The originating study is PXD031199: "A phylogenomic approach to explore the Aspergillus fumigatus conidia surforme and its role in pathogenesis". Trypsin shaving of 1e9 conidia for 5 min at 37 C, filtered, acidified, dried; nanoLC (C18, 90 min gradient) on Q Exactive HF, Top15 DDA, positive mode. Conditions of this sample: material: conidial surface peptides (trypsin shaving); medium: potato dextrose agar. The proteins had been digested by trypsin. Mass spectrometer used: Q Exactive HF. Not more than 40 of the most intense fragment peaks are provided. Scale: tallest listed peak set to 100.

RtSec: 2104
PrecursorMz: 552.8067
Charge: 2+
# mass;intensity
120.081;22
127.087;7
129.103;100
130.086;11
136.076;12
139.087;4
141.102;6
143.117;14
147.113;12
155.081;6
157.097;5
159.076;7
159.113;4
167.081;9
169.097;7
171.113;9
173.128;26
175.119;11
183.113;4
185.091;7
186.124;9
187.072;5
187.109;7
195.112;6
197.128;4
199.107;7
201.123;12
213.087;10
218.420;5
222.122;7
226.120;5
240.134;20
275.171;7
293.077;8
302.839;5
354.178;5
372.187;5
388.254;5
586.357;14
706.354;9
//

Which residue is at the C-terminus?
The residue is lysine (K).

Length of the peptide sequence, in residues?
Residues: 10.

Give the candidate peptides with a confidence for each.
EKNFPTLGAK
How sure: firm

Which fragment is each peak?
y1 at 147.113, y3 at 275.171, y4 at 388.254, y6 at 586.357, b3 at 372.187, y1-H2O at 129.103, y1-NH3 at 130.086, y2-NH3 at 201.123, b2-H2O at 240.134, b3-H2O at 354.178, F immonium at 120.081

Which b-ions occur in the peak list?
b3.

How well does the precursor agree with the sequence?
Referenced to the computed m/z of 552.8060, the error is +1.2 ppm.